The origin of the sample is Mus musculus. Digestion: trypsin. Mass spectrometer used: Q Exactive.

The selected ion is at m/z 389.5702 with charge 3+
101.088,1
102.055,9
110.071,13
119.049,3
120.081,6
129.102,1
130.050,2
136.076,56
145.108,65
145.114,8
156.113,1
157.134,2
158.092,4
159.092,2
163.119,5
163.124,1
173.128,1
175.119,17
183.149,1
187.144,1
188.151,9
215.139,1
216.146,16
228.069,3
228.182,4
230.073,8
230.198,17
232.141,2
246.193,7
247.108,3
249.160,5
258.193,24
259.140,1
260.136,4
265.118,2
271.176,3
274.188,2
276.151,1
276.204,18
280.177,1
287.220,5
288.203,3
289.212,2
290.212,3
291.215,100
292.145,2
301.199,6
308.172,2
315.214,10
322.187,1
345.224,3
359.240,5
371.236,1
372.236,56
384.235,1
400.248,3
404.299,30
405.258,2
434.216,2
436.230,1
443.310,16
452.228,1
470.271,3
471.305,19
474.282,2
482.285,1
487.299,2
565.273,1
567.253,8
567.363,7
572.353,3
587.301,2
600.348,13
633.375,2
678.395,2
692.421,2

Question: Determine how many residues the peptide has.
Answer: The peptide is 8 residues long.

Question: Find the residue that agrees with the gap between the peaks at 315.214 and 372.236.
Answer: A residue mass of 57.021, that of glycine (G), matches the observed gap of 57.022.

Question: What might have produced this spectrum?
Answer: {"(+144.10)-AVGVEYIK(+144.10)": 0.99}

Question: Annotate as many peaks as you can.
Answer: 102.055 [immonium E], 136.076 [immonium Y], 145.108 [tag ion], 188.151 [a_1], 216.146 [b_1], 274.188 [y_1-NH3], 287.220 [a_2], 291.215 [y_1], 315.214 [b_2], 372.236 [b_3], 404.299 [y_2], 443.310 [a_4], 471.305 [b_4], 567.363 [y_3], 572.353 [a_5], 600.348 [b_5], 678.395 [y_4-H2O]

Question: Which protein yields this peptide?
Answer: Choline dehydrogenase, mitochondrial (Chdh, Q8BJ64), residues 274 to 281.

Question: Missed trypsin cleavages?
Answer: None present.